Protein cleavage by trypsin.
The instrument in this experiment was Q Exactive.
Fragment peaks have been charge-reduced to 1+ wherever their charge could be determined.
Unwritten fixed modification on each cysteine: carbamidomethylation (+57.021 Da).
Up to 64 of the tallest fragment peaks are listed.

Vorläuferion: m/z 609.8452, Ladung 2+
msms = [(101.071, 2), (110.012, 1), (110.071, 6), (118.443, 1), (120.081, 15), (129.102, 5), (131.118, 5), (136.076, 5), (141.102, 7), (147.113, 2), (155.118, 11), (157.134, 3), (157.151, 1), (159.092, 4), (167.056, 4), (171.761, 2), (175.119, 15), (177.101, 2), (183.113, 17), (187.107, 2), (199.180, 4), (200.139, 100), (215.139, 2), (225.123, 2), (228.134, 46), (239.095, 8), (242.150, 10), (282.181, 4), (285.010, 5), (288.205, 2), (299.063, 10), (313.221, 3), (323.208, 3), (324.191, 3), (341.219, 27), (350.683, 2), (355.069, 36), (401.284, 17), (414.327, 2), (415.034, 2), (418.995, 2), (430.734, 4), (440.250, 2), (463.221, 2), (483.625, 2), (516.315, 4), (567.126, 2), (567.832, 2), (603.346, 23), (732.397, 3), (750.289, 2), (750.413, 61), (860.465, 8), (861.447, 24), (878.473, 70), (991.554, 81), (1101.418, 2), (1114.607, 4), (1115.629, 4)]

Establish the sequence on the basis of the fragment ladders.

The uncharged mass of the precursor at m/z 609.8452 (2+) is 1217.676 Da.

y-ion ladder, read starting at the C-terminus, from H2O plus a proton (19.018):
y1 175.119: +156.101 = R
y2 288.205: +113.086 = L/I
y3 401.284: +113.079 = L/I
y4 516.315: +115.031 = D
y5 603.346: +87.031 = S
y6 750.413: +147.067 = F
y7 878.473: +128.060 = Q
y8 991.554: +113.081 = L/I
Taking the last y ion from MH+ leaves 227.13 = a gap that may be A + R, or L/I + N, or Q + V (this step gives no order)

Reading from the N-terminal end, the b series starts at a proton (1.007):
b2 228.134: +227.127 = a gap that may be A + R, or L/I + N, or Q + V (this step gives no order)
b3 341.219: +113.085 = L/I

Combined: <gap 227.127>LQFSDLLR. These steps give only the mass of each gap. L is written for L/I.

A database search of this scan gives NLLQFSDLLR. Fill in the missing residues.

- NL: calculated 227.127, observed 227.127
Calculated mass 1217.677 Da; observed 1217.676 Da.

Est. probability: 99%
Interpreted peaks:
ion	m/z
imm(Q)	101.071
imm(F)	120.081
y1	175.119
a2	200.139
b2	228.134
internal LQ	242.150
y2	288.205
a3	313.221
b3-H2O	323.208
b3-NH3	324.191
b3	341.219
y3	401.284
y7-H2O^2+	430.734
internal FSDL	463.221
y4	516.315
y5	603.346
y6-H2O	732.397
y6	750.413
y7-H2O	860.465
y7-NH3	861.447
y7	878.473
y8	991.554